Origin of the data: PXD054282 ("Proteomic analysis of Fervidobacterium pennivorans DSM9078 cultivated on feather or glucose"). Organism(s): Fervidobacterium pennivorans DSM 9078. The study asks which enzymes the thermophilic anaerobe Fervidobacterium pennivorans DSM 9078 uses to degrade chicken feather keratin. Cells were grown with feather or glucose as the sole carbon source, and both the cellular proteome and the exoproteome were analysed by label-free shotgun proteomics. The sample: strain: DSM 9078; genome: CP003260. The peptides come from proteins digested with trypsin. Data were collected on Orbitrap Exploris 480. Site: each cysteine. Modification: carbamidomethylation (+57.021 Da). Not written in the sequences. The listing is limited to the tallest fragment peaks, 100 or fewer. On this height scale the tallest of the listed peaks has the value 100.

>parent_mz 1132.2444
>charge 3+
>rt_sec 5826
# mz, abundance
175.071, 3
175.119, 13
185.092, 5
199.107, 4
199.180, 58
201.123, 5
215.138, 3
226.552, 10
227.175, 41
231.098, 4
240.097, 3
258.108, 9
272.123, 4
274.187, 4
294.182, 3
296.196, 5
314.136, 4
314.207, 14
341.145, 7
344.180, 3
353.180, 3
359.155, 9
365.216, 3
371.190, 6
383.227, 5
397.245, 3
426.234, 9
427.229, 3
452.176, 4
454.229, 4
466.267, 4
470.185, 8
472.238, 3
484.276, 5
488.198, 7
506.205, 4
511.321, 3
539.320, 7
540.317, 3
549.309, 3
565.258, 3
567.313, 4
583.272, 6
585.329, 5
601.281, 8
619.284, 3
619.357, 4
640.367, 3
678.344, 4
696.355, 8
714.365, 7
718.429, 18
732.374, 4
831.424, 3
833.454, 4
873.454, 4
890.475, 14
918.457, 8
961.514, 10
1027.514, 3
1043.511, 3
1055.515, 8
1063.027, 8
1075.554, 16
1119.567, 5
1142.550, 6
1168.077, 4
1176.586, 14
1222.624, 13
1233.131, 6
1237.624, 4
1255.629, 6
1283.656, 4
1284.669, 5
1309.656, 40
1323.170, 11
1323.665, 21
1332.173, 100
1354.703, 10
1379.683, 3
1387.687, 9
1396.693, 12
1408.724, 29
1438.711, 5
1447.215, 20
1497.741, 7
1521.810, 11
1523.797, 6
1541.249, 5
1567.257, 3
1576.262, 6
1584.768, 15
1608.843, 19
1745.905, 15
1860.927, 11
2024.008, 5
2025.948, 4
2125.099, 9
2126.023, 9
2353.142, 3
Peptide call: LLSSTTEPTINITYDHSIVSFNAGDVTMIVR
Est. probability: 99%
Monoisotopic mass: 3393.7126 Da
Error: -0.4 ppm
Bonds covered: 27 of 30
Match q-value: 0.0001
Protein: Beta sliding clamp (Ferpe_1608, H9UDS4)
Location: 206-236
Protein's organism: Fervidobacterium pennivorans
Residues the ladder does not order: T27-I29
Peaks accounted for:
175.07,SS internal
175.12,y1
199.11,PT internal
199.18,a2
201.12,LS internal
215.14,TI internal
227.18,b2
231.10,TE internal
272.12,GDV internal
274.19,y2
296.20,b3-H2O
314.21,b3
383.23,b4-H2O
426.23,PTIN internal
484.28,b5-H2O
539.32,PTINI internal
585.33,b6-H2O
619.36,y5
640.37,PTINIT internal
696.36,y13-NH3(2+)
714.37,b7-H2O
718.43,y6
732.37,b7
833.45,y7
873.45,y16(2+)
890.48,y8
961.51,y9
1063.03,y19(2+)
1075.55,y10
1119.57,y20(2+)
1168.08,y21-NH3(2+)
1176.59,y21(2+)
1222.62,y11
1233.13,y22(2+)
1283.66,y23(2+)
1309.66,y12
1323.17,y24-H2O(2+)
1323.67,y24-NH3(2+)
1332.17,y24(2+)
1354.70,b13-NH3
1379.68,b26-H2O(2+)
1387.69,y25-H2O(2+)
1396.69,y25(2+)
1408.72,y13
1438.71,y26-NH3(2+)
1447.22,y26(2+)
1497.74,y27(2+)
1521.81,y14
1541.25,y28(2+)
1576.26,y29-NH3(2+)
1584.77,y29(2+)
1608.84,y15
1745.91,y16
1860.93,y17
2024.01,y18